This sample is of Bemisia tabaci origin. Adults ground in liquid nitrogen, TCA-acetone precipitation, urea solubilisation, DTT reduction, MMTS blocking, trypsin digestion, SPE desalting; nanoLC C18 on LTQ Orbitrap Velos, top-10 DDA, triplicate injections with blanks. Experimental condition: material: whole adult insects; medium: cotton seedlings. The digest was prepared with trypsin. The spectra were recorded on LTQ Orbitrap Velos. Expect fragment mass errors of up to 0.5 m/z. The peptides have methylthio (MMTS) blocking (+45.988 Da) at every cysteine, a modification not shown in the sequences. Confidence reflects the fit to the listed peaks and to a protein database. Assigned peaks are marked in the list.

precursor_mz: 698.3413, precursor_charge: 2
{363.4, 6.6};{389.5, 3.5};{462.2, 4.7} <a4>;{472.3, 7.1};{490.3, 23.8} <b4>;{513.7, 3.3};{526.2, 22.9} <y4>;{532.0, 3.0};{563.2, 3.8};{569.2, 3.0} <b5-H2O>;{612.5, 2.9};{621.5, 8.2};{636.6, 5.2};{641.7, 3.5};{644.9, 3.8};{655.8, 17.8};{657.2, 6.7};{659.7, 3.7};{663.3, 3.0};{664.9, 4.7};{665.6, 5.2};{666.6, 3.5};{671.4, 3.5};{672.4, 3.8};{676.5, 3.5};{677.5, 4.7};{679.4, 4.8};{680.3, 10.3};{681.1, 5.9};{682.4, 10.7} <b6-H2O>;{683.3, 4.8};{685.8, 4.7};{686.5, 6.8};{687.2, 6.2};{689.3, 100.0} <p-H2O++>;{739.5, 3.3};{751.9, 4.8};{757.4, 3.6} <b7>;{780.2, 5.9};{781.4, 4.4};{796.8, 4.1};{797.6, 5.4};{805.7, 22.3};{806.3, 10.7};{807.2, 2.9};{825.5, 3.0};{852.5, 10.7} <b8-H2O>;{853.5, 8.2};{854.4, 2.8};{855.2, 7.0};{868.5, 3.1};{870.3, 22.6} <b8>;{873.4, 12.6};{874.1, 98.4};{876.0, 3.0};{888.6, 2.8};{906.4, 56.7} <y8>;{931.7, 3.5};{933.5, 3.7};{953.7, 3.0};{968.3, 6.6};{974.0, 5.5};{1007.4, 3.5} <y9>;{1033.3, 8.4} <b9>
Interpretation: (pyro)-QYNTPIGLYSEK (prob. 0.90)
Modifications: cyclisation to pyroglutamate on the N-terminus
Formula: C64H94N14O21
Monoisotopic mass: 1394.6718 Da
Precursor error: -2.7 ppm
Share of listed intensity explained: 42%
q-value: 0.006
Protein match: Zasp-like motif domain-containing protein (BEMITA_LOCUS12184, A0A9P0AMC1)
Residues: 75-86
Precursor neutral mass: 1394.668 Da
Stretches of unproven order: Q1-N3, P5-G7, S10-K12